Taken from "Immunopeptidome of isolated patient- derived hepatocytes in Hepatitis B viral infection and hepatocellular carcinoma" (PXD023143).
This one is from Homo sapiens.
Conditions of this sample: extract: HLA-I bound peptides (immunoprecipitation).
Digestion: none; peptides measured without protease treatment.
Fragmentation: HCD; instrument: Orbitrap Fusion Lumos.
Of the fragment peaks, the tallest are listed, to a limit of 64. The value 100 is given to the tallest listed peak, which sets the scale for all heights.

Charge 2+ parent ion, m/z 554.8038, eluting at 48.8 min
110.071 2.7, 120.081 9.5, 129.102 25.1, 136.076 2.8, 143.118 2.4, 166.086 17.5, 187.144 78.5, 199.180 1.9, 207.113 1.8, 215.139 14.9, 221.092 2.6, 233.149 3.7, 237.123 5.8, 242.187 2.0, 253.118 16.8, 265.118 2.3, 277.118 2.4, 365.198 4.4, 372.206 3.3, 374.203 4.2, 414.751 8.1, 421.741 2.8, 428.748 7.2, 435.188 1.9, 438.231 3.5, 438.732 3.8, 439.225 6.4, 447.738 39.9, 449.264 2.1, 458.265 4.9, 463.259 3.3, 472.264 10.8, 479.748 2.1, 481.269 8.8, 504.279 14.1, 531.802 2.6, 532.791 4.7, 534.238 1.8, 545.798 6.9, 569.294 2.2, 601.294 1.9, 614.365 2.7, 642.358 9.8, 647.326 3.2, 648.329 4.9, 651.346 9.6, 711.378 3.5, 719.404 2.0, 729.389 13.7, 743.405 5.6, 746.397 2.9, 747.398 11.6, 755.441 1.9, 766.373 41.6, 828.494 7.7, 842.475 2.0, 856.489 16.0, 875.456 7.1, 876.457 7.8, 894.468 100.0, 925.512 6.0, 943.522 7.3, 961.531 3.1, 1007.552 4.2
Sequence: TLKDRELSF - 99%
Modifications: none; Molecular formula: C49H81N13O16; Monoisotopic mass: 1107.5924 Da; Error: +0.6 ppm; Intensity explained: 72%; Bonds covered: 8 of 8; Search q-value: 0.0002; Organism: Homo sapiens; Neutral mass: 1107.593 Da
What each peak is: y(1) 166.086; y(2) 253.118; y(5) 651.346; y(6) 766.373; y(7) 894.468; y(7)++ 447.738; y(8) 1007.552; y(8)++ 504.279; b(2) 215.139; b(4) 458.265; b(5) 614.365; b(6) 743.405; b(6)++ 372.206; b(7) 856.489; b(7)++ 428.748; b(8) 943.522; b(8)++ 472.264; y(7)-H2O 876.457; y(7)-H2O++ 438.732; y(7)-NH3++ 439.225; b(8)-H2O 925.512; b(8)-H2O++ 463.259; a(2) 187.144; a(7) 828.494; p-H2O++ 545.798; internal LK 242.187; immonium F 120.081